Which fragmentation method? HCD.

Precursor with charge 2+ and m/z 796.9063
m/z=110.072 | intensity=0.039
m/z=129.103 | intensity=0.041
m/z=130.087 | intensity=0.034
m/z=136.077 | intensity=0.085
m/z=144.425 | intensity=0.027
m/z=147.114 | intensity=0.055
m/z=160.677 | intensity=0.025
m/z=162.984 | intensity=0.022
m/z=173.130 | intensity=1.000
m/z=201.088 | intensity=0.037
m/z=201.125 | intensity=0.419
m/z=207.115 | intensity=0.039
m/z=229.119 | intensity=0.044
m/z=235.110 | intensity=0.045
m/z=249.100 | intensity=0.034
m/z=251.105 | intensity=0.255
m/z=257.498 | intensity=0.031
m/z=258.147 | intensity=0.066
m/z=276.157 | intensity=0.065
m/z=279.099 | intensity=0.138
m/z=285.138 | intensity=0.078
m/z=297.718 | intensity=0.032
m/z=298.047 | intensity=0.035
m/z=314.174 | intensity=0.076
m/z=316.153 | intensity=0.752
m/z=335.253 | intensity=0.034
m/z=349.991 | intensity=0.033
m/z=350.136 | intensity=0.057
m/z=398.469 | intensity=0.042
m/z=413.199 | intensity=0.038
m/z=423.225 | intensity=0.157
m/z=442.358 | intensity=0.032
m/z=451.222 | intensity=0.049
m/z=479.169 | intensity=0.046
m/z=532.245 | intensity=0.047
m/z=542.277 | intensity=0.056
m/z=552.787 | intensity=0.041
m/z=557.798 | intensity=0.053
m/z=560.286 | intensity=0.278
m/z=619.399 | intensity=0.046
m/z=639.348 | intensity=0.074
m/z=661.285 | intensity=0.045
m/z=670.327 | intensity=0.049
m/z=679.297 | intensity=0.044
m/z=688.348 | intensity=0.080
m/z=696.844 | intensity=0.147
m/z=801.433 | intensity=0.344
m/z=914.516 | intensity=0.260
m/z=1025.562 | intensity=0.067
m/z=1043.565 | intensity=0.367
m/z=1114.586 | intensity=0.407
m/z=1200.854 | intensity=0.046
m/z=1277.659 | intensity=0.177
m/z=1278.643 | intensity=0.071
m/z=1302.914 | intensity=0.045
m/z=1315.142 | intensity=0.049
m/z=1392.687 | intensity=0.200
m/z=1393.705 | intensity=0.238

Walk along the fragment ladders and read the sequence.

The precursor is at m/z 796.9063, its charge is 2+, and its neutral mass is 1591.798 Da.

Starting from water plus a proton (19.018), the y series reads from the C-terminus:
y1 147.114: +128.096 = K
y2 276.157: +129.043 = E
y3 423.225: +147.068 = F
y4 560.286: +137.061 = H
y5 688.348: +128.062 = Q
y6 801.433: +113.085 = L/I
y7 914.516: +113.083 = L/I
y8 1043.565: +129.049 = E
y9 1114.586: +71.021 = A
y10 1277.659: +163.073 = Y
y11 1392.687: +115.028 = D
What is left from the last y ion to MH+: 200.12 = a gap consistent with L/I + S, or T + V

b ladder from the N-terminus, baseline proton = 1.007:
b2 201.125: +200.118 = a gap consistent with L/I + S, or T + V
b3 316.153: +115.028 = D
b? 679.297: +363.144 = a gap, not read here

What the steps support is <gap 200.118>DYAELLQHFEK; they leave the rest open. L = Leu or Ile.

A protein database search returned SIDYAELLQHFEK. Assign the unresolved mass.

SI accounts for the 200.118 gap (calc. 200.116).
Its calculated mass is 1591.788 Da, and the precursor gives 1591.798.

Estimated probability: 99%
Fragment assignments:
mz,ion
147.114,y1
276.157,y2
423.225,y3
560.286,y4
688.348,y5
801.433,y6
914.516,y7
1043.565,y8
1114.586,y9
557.798,y9^2
1277.659,y10
1392.687,y11
696.844,y11^2
201.125,b2
316.153,b3
679.297,b6
129.103,y1-H2O
130.087,y1-NH3
258.147,y2-H2O
542.277,y4-H2O
670.327,y5-H2O
1025.562,y8-H2O
532.245,b5-H2O
661.285,b6-H2O
173.130,a2
201.088,internal AE
207.115,internal YA-CO
229.119,internal ID
235.110,internal YA
251.105,internal DY-CO
279.099,internal DY
285.138,internal HF
314.174,internal AEL
350.136,internal DYA
413.199,internal QHF
110.072,Imm-H
136.077,Imm-Y